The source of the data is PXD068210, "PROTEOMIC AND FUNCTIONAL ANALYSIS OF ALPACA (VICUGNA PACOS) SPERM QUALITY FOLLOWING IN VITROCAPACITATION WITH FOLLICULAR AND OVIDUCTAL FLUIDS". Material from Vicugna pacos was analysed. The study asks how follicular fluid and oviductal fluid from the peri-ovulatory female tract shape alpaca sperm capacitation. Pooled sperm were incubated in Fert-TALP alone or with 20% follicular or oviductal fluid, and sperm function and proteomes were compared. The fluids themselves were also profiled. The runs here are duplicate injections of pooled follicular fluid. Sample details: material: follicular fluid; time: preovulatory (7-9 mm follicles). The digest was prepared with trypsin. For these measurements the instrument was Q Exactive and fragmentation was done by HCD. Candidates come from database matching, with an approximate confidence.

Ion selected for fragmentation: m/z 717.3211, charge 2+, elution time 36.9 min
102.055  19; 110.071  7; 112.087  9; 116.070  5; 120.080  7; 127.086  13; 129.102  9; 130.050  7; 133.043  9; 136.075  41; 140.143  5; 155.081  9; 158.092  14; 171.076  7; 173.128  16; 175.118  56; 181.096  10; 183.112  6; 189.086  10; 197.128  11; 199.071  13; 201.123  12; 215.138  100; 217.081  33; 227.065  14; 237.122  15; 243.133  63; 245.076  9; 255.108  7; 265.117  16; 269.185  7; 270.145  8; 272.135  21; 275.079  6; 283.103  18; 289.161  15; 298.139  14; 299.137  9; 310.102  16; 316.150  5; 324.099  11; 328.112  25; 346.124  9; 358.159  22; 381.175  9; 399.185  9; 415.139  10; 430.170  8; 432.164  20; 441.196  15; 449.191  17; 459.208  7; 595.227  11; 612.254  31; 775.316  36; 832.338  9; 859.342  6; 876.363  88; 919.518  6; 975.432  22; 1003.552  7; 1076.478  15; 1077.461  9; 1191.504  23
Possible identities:
#1 LEDTVTYYC[Carbamidomethyl]NR [high, 99%]
Modifications: carbamidomethylation on C9
Chemical formula: C61H92N16O22S
Calculated monoisotopic mass: 1432.6293 Da
Precursor error: -1.1 ppm
Cleavages seen: 9 of 10
From protein: Complement factor B (CFB, A0A6I9ILQ5)
Location: 183-193
Protein's organism: Vicugna pacos
Observed mass: 1432.628 Da
Ions assigned: 215.138 -> a2+; 876.363 -> y6+; 243.133 -> b2+; 175.118 -> y1+; 136.075 -> imm(Y); 775.316 -> y5+; 217.081 -> int(DT); 612.254 -> y4+; 328.112 -> int(EDT-H2O); 1191.504 -> y9+; 975.432 -> y7+; 358.159 -> b3+; 272.135 -> y2-NH3+; 432.164 -> y3-NH3+; 102.055 -> imm(E); 449.191 -> y3+; 173.128 -> int(TV-CO); 265.117 -> int(TY); 237.122 -> int(TY-CO); 1076.478 -> y8+; 441.196 -> b4-H2O+; 289.161 -> y2+; 298.139 -> int(DTV-H2O); 227.065 -> int(ED-H2O); 158.092 -> y1-NH3+; 199.071 -> int(DT-H2O); 201.123 -> int(TV); 595.227 -> y4-NH3+; 324.099 -> int(YC[Carbamidomethyl]); 189.086 -> int(DT-CO); 112.087 -> imm(R-NH3); 133.043 -> imm(C(cam)); 245.076 -> int(ED); 346.124 -> int(EDT); 430.170 -> y6-NH3++; 459.208 -> b4+; 859.342 -> y6-NH3+; 275.079 -> int(C[Carbamidomethyl]N); 183.112 -> int(TV-H2O); 316.150 -> int(DTV)